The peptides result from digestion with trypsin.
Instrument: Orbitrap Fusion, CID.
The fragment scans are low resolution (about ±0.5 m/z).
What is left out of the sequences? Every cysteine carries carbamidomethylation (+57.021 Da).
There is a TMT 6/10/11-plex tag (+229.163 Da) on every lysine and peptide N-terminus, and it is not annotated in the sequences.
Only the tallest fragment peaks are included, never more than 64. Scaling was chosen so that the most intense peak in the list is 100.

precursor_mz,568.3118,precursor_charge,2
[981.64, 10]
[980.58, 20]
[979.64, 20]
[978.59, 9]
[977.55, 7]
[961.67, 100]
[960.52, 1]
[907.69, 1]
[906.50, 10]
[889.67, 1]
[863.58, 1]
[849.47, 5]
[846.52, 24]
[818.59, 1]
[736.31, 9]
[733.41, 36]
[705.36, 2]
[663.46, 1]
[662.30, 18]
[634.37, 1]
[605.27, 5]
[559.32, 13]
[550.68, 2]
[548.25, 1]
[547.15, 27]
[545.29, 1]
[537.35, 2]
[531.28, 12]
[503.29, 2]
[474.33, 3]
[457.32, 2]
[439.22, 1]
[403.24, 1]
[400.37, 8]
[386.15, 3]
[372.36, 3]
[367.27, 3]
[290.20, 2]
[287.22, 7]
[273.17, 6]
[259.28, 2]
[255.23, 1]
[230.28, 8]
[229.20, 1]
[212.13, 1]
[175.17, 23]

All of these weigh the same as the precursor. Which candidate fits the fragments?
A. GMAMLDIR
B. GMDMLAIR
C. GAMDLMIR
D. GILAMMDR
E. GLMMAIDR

Pick E, GLMMAIDR. Match counts for b and y ions: 6 for A, 4 for B, 4 for C, 8 for D and 14 for E.

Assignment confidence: confident
Identified fragments:
* 175.17 = y1 +R
* 290.20 = y2 +D
* 403.24 = y3 +I
* 474.33 = y4 +A
* 605.27 = y5 +M
* 736.31 = y6 +M
* 849.47 = y7 +L
* 287.22 = b1 +G
* 400.37 = b2 +L
* 531.28 = b3 +M
* 662.30 = b4 +M
* 733.41 = b5 +A
* 846.52 = b6 +I
* 961.67 = b7 +D
* 273.17 = y2-NH3
* 386.15 = y3-NH3
* 372.36 = a2
* 503.29 = a3
* 559.32 = precursor-H2O(2+)
* 663.46 = b4 M+1